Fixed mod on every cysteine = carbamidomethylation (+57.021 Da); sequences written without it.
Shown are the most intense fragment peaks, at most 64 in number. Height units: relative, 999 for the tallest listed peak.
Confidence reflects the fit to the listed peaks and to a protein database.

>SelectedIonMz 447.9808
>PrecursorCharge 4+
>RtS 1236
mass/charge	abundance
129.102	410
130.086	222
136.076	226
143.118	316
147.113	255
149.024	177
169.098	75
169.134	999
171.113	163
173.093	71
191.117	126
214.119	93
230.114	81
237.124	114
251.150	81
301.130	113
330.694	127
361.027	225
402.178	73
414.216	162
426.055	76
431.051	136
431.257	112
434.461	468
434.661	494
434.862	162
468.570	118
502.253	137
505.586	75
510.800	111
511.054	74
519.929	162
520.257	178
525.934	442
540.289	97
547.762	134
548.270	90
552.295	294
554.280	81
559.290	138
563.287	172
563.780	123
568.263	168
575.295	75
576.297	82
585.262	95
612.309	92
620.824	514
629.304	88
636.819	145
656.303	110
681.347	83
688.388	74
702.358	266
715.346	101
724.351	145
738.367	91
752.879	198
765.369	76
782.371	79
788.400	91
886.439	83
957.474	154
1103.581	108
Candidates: {"(+43.01)-AVATYHANTEREQKK": 0.99}
Error: +1.5 ppm | Explained intensity: 36% | Cleavages seen: 7 of 14 | Source protein: SWI/SNF-related matrix-associated actin-dependent regulator of chromatin subfamily A member 4 (SMARCA4, P51532) | Location: 503-517 | Taxon: Homo sapiens | Neutral mass: 1787.894 Da | Order not fixed by the main ion series: A1-V2, A7-R11, E12-K14
Fragment annotation: {"y1": 147.113, "y9": 1103.581, "y9++": 552.295, "y10++": 620.824, "y10+++": 414.216, "y11++": 702.358, "y11+++": 468.570, "y12++": 752.879, "y12+++": 502.253, "y13++": 788.400, "y13+++": 525.934, "b2": 214.119, "b11++": 629.304, "b14+++": 548.270, "y1-H2O": 129.102, "y1-NH3": 130.086, "y10-NH3++": 612.309, "internal TYH": 402.178, "imm Y": 136.076}

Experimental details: Organism of origin: Homo sapiens. Sample conditions: strain: U2OS; treatment: hydroxyurea; time: 24 h; extract: His10-SUMO-2 conjugate purification (denaturing). Proteolysis: trypsin. Fragmentation by HCD.